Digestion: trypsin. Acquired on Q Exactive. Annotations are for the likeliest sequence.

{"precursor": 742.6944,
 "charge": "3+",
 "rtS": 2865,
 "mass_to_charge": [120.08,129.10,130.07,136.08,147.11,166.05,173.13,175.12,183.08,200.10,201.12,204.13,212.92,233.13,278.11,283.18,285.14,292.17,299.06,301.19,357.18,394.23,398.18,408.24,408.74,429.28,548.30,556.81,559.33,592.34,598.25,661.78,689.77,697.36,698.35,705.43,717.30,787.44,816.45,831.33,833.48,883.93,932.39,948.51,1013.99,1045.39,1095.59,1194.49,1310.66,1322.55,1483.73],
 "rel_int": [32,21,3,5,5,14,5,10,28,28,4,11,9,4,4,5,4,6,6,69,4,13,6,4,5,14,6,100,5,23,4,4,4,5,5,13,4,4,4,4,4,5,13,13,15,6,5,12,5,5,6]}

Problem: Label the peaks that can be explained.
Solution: {"imm(F)": 120.08, "y1-H2O+": 129.10, "imm(Y)": 136.08, "y1+": 147.11, "b2-NH3+": 183.08, "b2+": 200.10, "y2+": 204.13, "y3-H2O+": 283.18, "HF internal": 285.14, "YK internal": 292.17, "y3+": 301.19, "DQI internal": 357.18, "PYH internal": 398.18, "y7-NH3++": 408.74, "y4+": 429.28, "y9++": 548.30, "y5+": 592.34, "y6+": 705.43, "PYHFGD internal": 717.30, "y7+": 833.48, "y16++": 883.93, "y8+": 948.51, "y18++": 1013.99, "y9+": 1095.59, "y12+": 1310.66}

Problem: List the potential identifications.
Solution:
- AQPYHFGDGGTFDQIYKPGK | near certain

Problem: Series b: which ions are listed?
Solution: b2.

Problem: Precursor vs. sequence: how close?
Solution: With a calculated m/z of 742.6920, the error comes to +3.2 ppm.

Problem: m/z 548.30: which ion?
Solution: Assignment for m/z 548.30: y9++, i.e. the last 9 residues (FDQIYKPGK), charge 2+.

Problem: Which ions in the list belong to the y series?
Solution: y1, y2, y3, y4, y5, y6, y7, y8, y9, y12, y16 and y18.